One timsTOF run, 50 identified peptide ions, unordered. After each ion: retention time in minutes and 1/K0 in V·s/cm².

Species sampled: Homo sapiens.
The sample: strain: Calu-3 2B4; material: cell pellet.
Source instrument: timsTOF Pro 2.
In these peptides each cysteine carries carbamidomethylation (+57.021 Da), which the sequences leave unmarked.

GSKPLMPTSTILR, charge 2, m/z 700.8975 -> 1/K0 0.992, RT 30.0 min
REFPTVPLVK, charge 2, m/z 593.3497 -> 1/K0 0.914, RT 31.8 min
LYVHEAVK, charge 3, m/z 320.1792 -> 1/K0 0.715, RT 13.6 min
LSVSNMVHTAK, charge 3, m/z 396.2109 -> 1/K0 0.722, RT 21.5 min
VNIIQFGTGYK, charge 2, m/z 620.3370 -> 1/K0 0.931, RT 38.4 min
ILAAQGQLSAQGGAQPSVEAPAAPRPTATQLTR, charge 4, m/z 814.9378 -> 1/K0 1.076, RT 35.6 min
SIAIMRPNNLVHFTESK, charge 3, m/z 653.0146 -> 1/K0 0.902, RT 35.9 min
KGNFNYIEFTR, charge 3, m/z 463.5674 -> 1/K0 0.773, RT 30.9 min
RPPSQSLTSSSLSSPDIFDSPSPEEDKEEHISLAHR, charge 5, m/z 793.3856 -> 1/K0 0.966, RT 35.9 min
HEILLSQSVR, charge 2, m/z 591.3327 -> 1/K0 0.909, RT 21.4 min
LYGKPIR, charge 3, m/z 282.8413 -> 1/K0 0.681, RT 11.0 min
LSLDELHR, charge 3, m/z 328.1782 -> 1/K0 0.689, RT 25.5 min
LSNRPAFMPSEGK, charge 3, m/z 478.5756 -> 1/K0 0.785, RT 21.9 min
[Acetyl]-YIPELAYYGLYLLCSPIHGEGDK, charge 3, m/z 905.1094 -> 1/K0 0.999, RT 52.5 min
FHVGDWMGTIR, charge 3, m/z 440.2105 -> 1/K0 0.733, RT 38.7 min
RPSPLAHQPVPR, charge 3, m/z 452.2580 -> 1/K0 0.821, RT 13.2 min
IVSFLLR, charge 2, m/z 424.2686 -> 1/K0 0.770, RT 39.5 min
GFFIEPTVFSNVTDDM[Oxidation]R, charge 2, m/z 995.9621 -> 1/K0 1.185, RT 49.4 min
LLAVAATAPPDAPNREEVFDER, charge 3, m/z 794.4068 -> 1/K0 0.932, RT 37.5 min
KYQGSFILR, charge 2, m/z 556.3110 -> 1/K0 0.891, RT 23.0 min
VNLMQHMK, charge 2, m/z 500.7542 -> 1/K0 0.851, RT 17.0 min
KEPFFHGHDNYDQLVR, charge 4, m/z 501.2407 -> 1/K0 0.816, RT 25.8 min
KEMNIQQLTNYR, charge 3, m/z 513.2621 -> 1/K0 0.796, RT 28.7 min
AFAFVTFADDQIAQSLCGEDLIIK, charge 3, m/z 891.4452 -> 1/K0 1.129, RT 56.1 min
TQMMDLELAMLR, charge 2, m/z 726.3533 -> 1/K0 1.002, RT 48.4 min
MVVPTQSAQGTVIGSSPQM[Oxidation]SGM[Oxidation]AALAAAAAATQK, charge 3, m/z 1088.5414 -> 1/K0 1.098, RT 53.8 min
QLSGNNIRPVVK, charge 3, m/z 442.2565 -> 1/K0 0.795, RT 18.3 min
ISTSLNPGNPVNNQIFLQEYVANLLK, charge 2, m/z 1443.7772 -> 1/K0 1.429, RT 55.3 min
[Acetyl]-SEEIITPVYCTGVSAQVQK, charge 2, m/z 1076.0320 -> 1/K0 1.221, RT 44.5 min
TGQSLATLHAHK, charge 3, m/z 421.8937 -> 1/K0 0.724, RT 10.5 min
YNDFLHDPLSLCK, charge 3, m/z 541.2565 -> 1/K0 0.770, RT 40.8 min
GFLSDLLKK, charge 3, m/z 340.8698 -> 1/K0 0.688, RT 39.8 min
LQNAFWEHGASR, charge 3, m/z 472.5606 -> 1/K0 0.803, RT 24.2 min
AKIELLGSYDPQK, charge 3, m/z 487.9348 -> 1/K0 0.790, RT 31.5 min
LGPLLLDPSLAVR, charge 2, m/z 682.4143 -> 1/K0 0.976, RT 48.7 min
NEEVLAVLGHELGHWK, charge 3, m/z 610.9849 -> 1/K0 0.884, RT 43.9 min
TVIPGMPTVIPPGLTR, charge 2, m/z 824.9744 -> 1/K0 1.059, RT 47.7 min
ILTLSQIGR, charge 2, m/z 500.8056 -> 1/K0 0.836, RT 34.6 min
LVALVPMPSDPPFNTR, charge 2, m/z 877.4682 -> 1/K0 1.086, RT 47.2 min
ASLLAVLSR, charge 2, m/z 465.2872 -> 1/K0 0.818, RT 41.3 min
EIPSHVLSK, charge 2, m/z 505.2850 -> 1/K0 0.842, RT 16.9 min
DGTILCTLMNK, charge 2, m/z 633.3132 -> 1/K0 0.922, RT 42.3 min
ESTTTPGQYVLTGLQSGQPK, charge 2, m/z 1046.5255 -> 1/K0 1.186, RT 38.9 min
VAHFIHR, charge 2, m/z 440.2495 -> 1/K0 0.793, RT 8.6 min
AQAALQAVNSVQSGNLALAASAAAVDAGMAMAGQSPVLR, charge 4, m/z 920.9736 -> 1/K0 1.160, RT 55.6 min
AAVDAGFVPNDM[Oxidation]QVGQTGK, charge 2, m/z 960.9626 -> 1/K0 1.104, RT 30.9 min
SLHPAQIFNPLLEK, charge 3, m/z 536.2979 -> 1/K0 0.769, RT 40.5 min
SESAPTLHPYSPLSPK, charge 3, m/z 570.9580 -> 1/K0 0.928, RT 29.4 min
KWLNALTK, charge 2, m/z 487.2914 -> 1/K0 0.829, RT 22.9 min
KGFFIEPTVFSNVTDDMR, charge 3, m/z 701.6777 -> 1/K0 0.909, RT 47.1 min